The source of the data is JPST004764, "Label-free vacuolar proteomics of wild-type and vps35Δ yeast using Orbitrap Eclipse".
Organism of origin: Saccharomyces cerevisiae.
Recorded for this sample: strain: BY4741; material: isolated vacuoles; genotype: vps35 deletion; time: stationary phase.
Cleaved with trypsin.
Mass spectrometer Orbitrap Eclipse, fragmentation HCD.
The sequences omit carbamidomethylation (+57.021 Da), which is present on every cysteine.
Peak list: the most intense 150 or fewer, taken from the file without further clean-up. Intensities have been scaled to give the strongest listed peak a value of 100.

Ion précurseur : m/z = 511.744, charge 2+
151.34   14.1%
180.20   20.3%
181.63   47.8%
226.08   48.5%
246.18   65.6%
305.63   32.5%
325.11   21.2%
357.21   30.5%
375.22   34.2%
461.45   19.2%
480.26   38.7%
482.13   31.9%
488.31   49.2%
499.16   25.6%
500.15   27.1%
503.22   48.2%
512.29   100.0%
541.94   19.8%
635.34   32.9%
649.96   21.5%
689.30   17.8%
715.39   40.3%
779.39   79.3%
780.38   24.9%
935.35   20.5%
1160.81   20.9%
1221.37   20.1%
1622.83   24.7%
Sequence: ENGSM[+15.9949]IEVK (99%)
Elemental formula: C41H71N11O17S | Cleavages seen: 5 of 8 | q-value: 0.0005 | Protein: Probable metalloreductase AIM14 (AIM14, P53109) | Residues: 504-512 | Taxon: Saccharomyces cerevisiae | Residues whose order the peaks leave open: E1-N2, G3-S4, V8-K9
Assigned peaks: 246.18 [y2], 375.22 [y3], 488.31 [y4], 635.34 [y5], 779.39 [y7], 357.21 [y3-H2O], 715.39 [y7-CH4SO], 226.08 [b2-H2O], 503.22 [prec-NH3++]